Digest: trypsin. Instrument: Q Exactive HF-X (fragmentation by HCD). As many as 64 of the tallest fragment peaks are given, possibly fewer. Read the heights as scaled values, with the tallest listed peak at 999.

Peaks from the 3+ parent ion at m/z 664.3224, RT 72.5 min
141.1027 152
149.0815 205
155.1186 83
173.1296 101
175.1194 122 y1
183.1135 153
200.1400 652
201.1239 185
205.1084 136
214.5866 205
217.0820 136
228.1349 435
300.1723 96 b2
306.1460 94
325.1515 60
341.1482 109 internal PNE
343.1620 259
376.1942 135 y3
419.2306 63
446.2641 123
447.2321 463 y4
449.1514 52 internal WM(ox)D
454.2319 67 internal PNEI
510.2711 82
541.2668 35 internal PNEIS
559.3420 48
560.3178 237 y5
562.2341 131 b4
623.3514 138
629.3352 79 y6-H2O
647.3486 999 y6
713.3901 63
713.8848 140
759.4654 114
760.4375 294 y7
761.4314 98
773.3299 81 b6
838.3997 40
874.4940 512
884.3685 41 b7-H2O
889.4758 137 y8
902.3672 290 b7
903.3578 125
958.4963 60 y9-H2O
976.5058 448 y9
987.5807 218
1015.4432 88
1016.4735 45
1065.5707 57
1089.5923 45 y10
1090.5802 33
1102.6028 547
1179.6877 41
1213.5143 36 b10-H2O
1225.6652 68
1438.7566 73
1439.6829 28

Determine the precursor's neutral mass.
1989.945 Da, i.e. (m/z − 1.00728) × 3.

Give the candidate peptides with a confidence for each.
IWM(ox)DPNEISEISLANSR
ID confidence: confident